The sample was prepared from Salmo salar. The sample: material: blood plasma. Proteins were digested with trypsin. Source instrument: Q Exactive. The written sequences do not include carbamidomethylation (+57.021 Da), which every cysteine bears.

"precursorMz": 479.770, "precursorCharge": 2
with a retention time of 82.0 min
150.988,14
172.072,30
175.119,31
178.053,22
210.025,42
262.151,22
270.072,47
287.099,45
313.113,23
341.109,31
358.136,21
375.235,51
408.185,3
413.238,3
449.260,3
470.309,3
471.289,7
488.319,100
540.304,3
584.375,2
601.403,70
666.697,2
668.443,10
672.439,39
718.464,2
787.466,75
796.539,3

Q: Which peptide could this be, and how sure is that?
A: [Carbamyl]-QDALLLSR
Certainty: very likely
Lower-ranked matches: none

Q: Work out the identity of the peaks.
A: 172.072 b1, 175.119 y1, 262.151 y2, 270.072 b2-NH3, 287.099 b2, 341.109 b3-NH3, 358.136 b3, 375.235 y3, 413.238 int. DALL, 470.309 y4-H2O, 471.289 y4-NH3, 488.319 y4, 584.375 y5-NH3, 601.403 y5, 672.439 y6, 787.466 y7

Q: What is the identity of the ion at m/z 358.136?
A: m/z 358.136 is assigned as b3, that is, the first 3 residues (QDA), charge 1+.

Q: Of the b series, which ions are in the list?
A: b1, b2 and b3.

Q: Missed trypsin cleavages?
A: No missed sites.

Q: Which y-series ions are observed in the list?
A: y1, y2, y3, y4, y5, y6 and y7.